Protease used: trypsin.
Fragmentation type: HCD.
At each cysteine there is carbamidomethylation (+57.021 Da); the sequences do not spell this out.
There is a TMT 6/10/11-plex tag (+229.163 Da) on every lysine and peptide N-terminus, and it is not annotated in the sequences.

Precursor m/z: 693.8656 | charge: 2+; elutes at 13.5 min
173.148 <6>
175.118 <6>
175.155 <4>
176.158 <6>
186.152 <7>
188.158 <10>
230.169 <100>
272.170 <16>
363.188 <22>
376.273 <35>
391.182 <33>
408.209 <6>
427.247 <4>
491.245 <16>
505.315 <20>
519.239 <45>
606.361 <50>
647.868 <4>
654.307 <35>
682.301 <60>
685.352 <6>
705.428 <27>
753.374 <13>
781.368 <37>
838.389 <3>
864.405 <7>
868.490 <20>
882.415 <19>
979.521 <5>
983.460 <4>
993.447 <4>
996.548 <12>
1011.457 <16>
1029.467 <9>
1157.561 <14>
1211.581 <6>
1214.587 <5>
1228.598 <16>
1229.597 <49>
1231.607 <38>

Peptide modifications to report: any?
Reportable modification: yes; deamidation on Q2.

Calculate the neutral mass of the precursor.
1385.717 Da, where the mass equals 2 times (m/z − 1.00728).

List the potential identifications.
* CQ[Deamidated]YVTEK, 99%

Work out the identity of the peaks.
376.273 y1 +K | 505.315 y2 +E | 606.361 y3 +T | 705.428 y4 +V | 868.490 y5 +Y | 519.239 b2 +CQ[Deamidated] | 682.301 b3 +Y | 781.368 b4 +V | 882.415 b5 +T | 1011.457 b6 +E | 979.521 y6-H2O | 864.405 b5-H2O | 993.447 b6-H2O | 491.245 a2 | 654.307 a3 | 753.374 a4 | 983.460 a6 | 685.352 prec-NH3(2+) | 230.169 tag ion

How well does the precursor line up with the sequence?
Against the calculated m/z of 693.8706, the error is -7.2 ppm.

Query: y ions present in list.
y1, y2, y3, y4 and y5.